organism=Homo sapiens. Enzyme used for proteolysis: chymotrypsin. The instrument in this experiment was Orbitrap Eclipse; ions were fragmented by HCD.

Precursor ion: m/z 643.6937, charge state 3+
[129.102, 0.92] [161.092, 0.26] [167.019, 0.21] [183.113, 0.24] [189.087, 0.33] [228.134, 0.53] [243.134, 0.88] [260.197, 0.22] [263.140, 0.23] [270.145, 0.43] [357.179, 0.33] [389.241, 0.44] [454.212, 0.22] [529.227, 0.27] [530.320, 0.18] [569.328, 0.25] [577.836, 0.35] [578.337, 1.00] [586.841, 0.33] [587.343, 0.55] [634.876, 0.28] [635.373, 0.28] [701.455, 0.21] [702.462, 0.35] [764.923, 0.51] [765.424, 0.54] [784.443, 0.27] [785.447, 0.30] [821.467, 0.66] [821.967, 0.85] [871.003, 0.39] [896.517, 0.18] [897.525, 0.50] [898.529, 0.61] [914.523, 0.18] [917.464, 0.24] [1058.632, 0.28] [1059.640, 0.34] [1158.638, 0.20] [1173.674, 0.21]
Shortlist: {"TSVINQKLKDDEVAQLK": "fairly confident, 90%"}
Modifications: none | Elemental formula: C83H145N23O29 | Explained intensity: 40% | Cleavages seen: 7 of 16 | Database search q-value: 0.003 | From protein: L-lactate dehydrogenase B chain (LDHB, P07195) | Termini: one end was not made by the enzyme | Order not fixed by the main ion series: N5-K7, L8-K9, D10-Q15, L16-K17
Interpreted peaks:
  260.197 y2
  917.464 y8
  1158.638 y10
  764.923 y13 2+
  821.467 y14 2+
  871.003 y15 2+
  914.523 y16 2+
  189.087 b2
  129.102 y1-H2O
  634.876 y11-H2O 2+
  270.145 b3-H2O
  161.092 a2
  635.373 y11-H2O 2+ isotope
  765.424 y13 2+ isotope
  821.967 y14 2+ isotope